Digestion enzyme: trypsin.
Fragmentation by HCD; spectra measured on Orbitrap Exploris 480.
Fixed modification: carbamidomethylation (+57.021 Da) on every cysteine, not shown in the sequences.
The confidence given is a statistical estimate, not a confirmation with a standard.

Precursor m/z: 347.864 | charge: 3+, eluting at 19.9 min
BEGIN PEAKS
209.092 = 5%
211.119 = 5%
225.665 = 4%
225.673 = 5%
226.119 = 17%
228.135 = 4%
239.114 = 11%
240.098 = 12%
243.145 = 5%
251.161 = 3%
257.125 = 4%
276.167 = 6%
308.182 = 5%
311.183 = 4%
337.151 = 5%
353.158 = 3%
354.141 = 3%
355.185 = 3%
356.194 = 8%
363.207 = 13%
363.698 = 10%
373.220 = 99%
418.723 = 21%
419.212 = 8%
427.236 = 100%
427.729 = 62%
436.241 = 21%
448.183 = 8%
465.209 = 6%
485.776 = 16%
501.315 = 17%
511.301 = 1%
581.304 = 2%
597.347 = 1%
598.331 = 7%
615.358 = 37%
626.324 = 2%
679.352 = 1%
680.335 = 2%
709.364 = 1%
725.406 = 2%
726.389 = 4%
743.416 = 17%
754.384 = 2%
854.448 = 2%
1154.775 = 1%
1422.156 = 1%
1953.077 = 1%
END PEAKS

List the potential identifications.
AVQQNKPTR
Estimated confidence: secure
Next best: none in contention

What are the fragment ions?
y3 = 373.220, y7-NH3++ = 427.729, y5 = 615.358, y7++ = 436.241, y6 = 743.416, y4 = 501.315, y8++ = 485.776, y6-H2O++ = 363.207, y6-NH3++ = 363.698, y3-NH3 = 356.194, y5-NH3 = 598.331, y2 = 276.167, y5++ = 308.182, int NK = 243.145, int VQ = 228.135, int QQ = 257.125, y6-NH3 = 726.389, y4++ = 251.161, y7-NH3 = 854.448, y6-H2O = 725.406, y5-H2O = 597.347

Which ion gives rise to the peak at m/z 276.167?
The signal at m/z 276.167 is annotated y2: the last 2 residues (TR), charge 1+.